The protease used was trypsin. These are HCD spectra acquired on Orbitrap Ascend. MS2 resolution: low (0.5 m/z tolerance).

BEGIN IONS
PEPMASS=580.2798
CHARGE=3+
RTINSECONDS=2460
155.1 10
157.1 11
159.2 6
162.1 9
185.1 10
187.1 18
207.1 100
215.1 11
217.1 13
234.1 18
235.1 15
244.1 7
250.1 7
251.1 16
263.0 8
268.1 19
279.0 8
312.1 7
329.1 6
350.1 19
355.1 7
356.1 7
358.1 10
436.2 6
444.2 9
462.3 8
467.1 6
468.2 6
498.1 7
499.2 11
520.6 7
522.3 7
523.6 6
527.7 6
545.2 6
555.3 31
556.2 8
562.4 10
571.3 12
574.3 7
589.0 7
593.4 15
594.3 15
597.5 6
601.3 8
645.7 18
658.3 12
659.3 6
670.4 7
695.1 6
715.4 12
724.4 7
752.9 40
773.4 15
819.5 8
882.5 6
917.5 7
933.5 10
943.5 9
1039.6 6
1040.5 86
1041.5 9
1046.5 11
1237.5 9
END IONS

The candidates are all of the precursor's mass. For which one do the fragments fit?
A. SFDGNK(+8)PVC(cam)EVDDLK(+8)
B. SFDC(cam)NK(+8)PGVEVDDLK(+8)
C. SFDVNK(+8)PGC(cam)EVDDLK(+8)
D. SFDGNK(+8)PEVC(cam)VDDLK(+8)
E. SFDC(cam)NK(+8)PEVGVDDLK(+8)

Candidate C.

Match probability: 0.99
Matched peaks: 155.1 y1, 268.1 y2, 943.5 y8, 1040.5 y9, 520.6 y9^2, 589.0 y10^2, 645.7 y11^2, 752.9 y13^2, 350.1 b3, 251.1 y2-17, 217.1 b2-18, 545.2 b5-18, 207.1 a2, 574.3 p-18^3, 1041.5 y9 iso1